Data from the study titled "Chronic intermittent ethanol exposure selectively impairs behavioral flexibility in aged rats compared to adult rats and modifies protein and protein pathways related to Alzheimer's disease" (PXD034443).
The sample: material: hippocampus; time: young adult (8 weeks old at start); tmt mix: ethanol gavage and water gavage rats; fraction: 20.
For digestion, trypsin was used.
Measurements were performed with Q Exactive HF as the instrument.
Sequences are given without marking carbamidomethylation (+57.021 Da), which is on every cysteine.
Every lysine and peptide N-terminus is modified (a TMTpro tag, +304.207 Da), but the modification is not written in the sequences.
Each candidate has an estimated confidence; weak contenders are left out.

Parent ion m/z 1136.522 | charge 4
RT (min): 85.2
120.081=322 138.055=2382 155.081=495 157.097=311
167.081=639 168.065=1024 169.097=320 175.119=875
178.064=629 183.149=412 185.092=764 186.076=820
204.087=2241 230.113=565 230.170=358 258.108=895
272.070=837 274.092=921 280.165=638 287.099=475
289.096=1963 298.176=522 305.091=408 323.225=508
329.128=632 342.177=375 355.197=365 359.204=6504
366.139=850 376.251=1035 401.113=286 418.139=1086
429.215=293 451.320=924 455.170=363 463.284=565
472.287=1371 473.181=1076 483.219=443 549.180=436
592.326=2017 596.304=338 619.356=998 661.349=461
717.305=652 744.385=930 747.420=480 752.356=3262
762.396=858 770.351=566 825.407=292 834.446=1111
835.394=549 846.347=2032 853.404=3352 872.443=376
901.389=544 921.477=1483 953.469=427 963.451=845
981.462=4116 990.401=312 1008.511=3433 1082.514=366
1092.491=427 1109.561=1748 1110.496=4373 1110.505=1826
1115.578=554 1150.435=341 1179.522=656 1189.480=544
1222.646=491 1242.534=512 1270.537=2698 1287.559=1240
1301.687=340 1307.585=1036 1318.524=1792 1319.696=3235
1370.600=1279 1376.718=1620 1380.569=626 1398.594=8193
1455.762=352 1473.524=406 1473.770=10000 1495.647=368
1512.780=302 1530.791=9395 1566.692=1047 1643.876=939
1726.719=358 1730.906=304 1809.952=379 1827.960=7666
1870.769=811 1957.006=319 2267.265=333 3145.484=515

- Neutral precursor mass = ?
  The value is 4542.059 Da, the product of (m/z − 1.00728) and 4.

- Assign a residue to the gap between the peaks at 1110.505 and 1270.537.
  The residue matching the gap of 160.032 is cysteine (C) with carbamidomethylation, residue mass 160.031.

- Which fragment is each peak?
  - y1 +R, 175.119
- y3 +PS, 359.204
- y4 +L, 472.287
- y5 +F, 619.356
- y6 +Q, 747.420
- y7 +S, 834.446
- y8 +S, 921.477
- y9 +S, 1008.511
- y10 +T, 1109.561
- y11 +L, 1222.646
- y12 +P, 1319.696
- y13 +G, 1376.718
- y14 +P, 1473.770
- y15 +G, 1530.791
- y16 +L, 1643.876
- y17 +S, 1730.906
- y18 +P, 1827.960
- y19 +E, 1957.006
- y30, 3145.484
- b1 +A, 376.251
- b2 +S, 463.284
- b3 +E, 592.326
- b4 +C, 752.356
- b5 +T, 853.404
- b6 +Q, 981.462
- b7 +E, 1110.505
- b8 +C, 1270.537
- b9 +Q, 1398.594
- b10 +P, 1495.647
- b11 +A, 1566.692
- b12 +C, 1726.719
- b14 +GS, 1870.769
- y3-NH3, 342.177
- y12-H2O, 1301.687
- y14-H2O, 1455.762
- y15-H2O, 1512.780
- y18-H2O, 1809.952
- b5-H2O, 835.394
- b6-H2O, 963.451
- b7-H2O, 1092.491
- a5, 825.407
- a6, 953.469
- a7, 1082.514
- a8, 1242.534
- a9, 1370.600
- GP internal, 155.081
- SP-CO internal, 157.097
- SP-H2O internal, 167.081
- PA internal, 169.097
- SP internal, 185.092
- TQ internal, 230.113
- QE internal, 258.108
- PSL-H2O internal, 280.165
- CQ internal, 289.096
- PSL internal, 298.176
- CGS internal, 305.091
- PAC internal, 329.128
- PSLG internal, 355.197
- QEC internal, 418.139
- PSLM internal, 429.215
- PACGS internal, 473.181
- MCQE internal, 549.180
- PSLMCQ internal, 717.305
- F immonium, 120.081

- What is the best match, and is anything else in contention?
  ASECTQECQPACGSPSLMCQEPSLGPGPLTSSSQFLPSR
Probability: 0.99

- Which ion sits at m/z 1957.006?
  m/z 1957.006: y19, the last 19 residues (EPSLGPGPLTSSSQFLPSR), charge 1+.

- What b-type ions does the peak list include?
  b1, b2, b3, b4, b5, b6, b7, b8, b9, b10, b11, b12 and b14.